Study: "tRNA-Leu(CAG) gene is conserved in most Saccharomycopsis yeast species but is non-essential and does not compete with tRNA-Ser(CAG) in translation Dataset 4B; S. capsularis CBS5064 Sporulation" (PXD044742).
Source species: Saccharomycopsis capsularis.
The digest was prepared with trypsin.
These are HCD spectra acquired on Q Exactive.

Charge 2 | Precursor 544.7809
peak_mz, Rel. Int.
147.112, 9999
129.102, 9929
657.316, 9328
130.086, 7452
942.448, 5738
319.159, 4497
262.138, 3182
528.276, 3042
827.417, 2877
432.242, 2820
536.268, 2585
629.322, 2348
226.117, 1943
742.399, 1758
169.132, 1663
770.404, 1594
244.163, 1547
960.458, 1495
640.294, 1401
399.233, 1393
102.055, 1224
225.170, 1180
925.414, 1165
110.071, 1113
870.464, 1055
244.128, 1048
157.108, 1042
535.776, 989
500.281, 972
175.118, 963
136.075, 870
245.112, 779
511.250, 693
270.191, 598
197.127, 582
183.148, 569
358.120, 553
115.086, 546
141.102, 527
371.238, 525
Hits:
#1 RIEEELGDK [99%]
PTMs: none; Theoretical neutral mass: 1087.5510 Da; Bond coverage: 7 of 8; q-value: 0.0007; Source protein: phosphopyruvate hydratase (DASC09_020680, A0AAV5QIS0); Protein positions: 414-422; Neutral mass: 1087.547 Da; Residues whose order the peaks leave open: R1-I2
Peak assignments: 147.112 = y1; 262.138 = y2; 319.159 = y3; 432.242 = y4; 270.191 = b2; 399.233 = b3; 528.276 = b4; 657.316 = b5; 770.404 = b6; 827.417 = b7; 942.448 = b8; 129.102 = y1-H2O; 130.086 = y1-NH3; 244.128 = y2-H2O; 245.112 = y2-NH3; 511.250 = b4-NH3; 640.294 = b5-NH3; 925.414 = b8-NH3; 371.238 = a3; 500.281 = a4; 629.322 = a5; 535.776 = p-H2O^2+; 536.268 = p-NH3^2+; 102.055 = E immonium